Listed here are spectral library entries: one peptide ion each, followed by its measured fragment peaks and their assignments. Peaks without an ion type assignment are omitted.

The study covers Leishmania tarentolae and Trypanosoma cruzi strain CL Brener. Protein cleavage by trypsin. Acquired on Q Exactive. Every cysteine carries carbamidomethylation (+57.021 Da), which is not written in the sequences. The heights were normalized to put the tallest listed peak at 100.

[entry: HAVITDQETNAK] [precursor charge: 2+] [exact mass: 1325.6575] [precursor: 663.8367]
110.072(65) (H immonium)
129.103(2) (y1-H2O)
130.087(3) (y1-NH3)
147.113(7) (y1)
181.109(31) (a2)
209.104(100) (b2)
218.151(9) (y2)
258.111(1) (int QE)
290.161(29) (b3-H2O)
308.172(33) (b3)
315.168(2) (y3-NH3)
332.194(7) (y3)
393.264(2) (a4)
416.215(2) (y4-NH3)
421.257(14) (b4)
433.243(12) (y4)
447.722(2) (b8++)
474.184(2) (int TDQE)
489.235(1) (b9-H2O++)
562.283(2) (y5)
637.330(5) (b6)
654.831(7) (prec-H2O++)
655.329(9) (prec-NH3++)
673.322(3) (y6-NH3)
690.344(10) (y6)
765.386(5) (b7)
805.370(9) (y7)
894.437(5) (b8)
906.419(25) (y8)
1001.496(2) (y9-H2O)
1019.504(34) (y9)
1109.527(4) (b10)
1118.573(50) (y10)
1189.607(22) (y11)
Estimated confidence: very high, 99%